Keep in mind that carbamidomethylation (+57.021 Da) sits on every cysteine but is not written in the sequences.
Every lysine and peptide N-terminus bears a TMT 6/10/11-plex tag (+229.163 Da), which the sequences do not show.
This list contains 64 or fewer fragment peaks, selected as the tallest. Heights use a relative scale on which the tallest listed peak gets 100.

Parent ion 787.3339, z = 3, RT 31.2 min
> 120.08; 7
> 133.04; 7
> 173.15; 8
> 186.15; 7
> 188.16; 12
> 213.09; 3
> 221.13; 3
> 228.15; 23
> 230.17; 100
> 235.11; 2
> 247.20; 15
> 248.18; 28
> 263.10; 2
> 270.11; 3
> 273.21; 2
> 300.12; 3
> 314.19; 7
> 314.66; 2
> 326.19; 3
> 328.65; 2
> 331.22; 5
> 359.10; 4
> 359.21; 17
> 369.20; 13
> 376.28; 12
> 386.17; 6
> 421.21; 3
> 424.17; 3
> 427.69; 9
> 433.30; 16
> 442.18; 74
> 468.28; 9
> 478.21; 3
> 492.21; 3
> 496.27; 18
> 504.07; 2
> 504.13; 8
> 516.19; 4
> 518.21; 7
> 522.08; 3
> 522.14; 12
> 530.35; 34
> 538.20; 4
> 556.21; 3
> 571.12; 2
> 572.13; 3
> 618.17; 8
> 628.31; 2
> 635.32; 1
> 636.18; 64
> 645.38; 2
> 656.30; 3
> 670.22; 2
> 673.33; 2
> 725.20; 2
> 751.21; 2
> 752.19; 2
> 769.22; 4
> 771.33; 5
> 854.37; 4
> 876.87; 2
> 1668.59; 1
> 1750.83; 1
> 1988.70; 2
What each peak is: 120.08 = imm. F; 133.04 = imm. C(cam); 230.17 = whole tag; 270.11 = int DPG; 328.65 = b3^2; 331.22 = a1; 359.21 = b1; 376.28 = y1; 386.17 = b4^2; 427.69 = b5-H3PO4^2; 433.30 = y2; 468.28 = a2; 492.21 = b6-H3PO4^2; 496.27 = b2; 530.35 = y3; 628.31 = a3; 645.38 = y4; 656.30 = b3; 771.33 = b4; 854.37 = b5-H3PO4
ID: EHCDT(ph)EGEADDFDPGK
Probability correct: 99%
Alternative assignments: nothing close
Modified residues: phosphorylation on T5; Molecular formula: C89[13C]8H145N22[15N]2O40PS; Error: +3.4 ppm; Explained intensity: 42%; Backbone bonds with an ion: 8 of 15; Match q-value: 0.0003

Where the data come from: The analysed material came from Homo sapiens. Recorded for this sample: strain: SGBS; material: preadipocyte cells; extract: TiO2-enriched phosphopeptides; multiplexed conditions: control and GPR146 knockdown, 3 replicates each. Digestion: trypsin. Instrument: Orbitrap Fusion Lumos (fragmentation by HCD).